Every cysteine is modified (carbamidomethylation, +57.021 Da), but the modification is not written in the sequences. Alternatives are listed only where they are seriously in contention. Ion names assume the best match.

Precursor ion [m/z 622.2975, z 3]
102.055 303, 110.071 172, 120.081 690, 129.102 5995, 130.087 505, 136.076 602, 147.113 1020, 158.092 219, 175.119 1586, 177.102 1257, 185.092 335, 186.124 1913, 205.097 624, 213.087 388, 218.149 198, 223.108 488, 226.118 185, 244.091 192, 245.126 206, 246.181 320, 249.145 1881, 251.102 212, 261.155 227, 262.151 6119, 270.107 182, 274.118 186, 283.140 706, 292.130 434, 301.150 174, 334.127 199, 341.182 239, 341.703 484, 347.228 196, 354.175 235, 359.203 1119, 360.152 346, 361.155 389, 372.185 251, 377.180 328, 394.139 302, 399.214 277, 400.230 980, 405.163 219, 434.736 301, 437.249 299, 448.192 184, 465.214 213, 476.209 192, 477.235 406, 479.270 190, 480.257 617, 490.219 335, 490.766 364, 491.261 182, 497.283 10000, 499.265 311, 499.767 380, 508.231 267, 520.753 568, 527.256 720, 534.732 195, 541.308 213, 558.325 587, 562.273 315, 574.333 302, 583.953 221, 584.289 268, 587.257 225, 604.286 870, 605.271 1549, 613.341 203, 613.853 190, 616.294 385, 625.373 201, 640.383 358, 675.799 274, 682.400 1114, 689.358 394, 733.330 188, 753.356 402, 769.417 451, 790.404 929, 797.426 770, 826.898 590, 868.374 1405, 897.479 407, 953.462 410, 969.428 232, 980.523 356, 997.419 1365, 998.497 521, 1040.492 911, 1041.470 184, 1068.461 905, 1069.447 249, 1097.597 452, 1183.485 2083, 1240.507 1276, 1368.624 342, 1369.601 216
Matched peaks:
102.055: imm E
158.092: y1-NH3
175.119: y1
185.092: a2
186.124: int(GK)
213.087: b2
226.118: int(PQ)
244.091: int(ADG)
249.145: y4++
270.107: b3
301.150: int(DGK)
341.703: y6++
372.185: int(ADGK)
377.180: b7++
399.214: y7++
400.230: y3
434.736: y8++
479.270: y4-H2O
480.257: y4-NH3
497.283: y4
499.265: a5
527.256: b5
534.732: b10++
583.953: y16+++
584.289: y16+++ isotope
616.294: precursor-H2O+++
625.373: y5
675.799: b13-H2O++
682.400: y6
733.330: b14++
753.356: b7
797.426: y7
826.898: y15++
868.374: b8
969.428: a9
997.419: b9
1068.461: b10
1183.485: b11
1240.507: b12
Peptide candidates:
#1 [Formyl]-SPGTRPEDEADGKPPQR - 0.75
#2 S[Formyl]PGTRPEDEADGKPPQR - 0.05
Same sequence; the site is what is uncertain.
From protein: Sodium- and chloride-dependent taurine transporter (Slc6a6, O35316) | Measured neutral mass: 1863.871 Da

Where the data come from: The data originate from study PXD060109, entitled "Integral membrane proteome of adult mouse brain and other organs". The sample originates from Mus musculus. Sample details: genotype: wild type; material: kidney; extract: integral membrane fraction (carbonate-extracted); time: adult. Digested with trypsin.